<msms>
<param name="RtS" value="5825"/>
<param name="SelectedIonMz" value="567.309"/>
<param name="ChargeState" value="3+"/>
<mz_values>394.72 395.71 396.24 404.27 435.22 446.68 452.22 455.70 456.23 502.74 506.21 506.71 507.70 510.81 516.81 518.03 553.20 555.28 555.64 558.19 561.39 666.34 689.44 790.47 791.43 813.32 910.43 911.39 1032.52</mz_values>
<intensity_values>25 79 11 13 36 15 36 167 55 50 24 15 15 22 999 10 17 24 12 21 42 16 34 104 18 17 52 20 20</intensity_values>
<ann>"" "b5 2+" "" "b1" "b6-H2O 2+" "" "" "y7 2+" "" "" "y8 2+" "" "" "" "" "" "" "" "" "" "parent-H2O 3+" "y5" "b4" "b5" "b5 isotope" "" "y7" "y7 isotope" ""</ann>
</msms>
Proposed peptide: (tmtpro)-VDGLTPFGTFWR 90%
Explained intensity: 31%
Cleavages seen: 4 of 11
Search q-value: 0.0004
Residues whose order the peaks leave open: D2-L4, P6-F7, G8-R12

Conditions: Derived from Streptomyces formicae. Sample details: material: whole-cell biomass; medium: SFM agar; time: 5 days growth. The proteins were cleaved with trypsin. Fragmentation was carried out by CID, with Orbitrap Eclipse as the instrument. Fragments were measured at unit resolution, so match them within 0.5 m/z.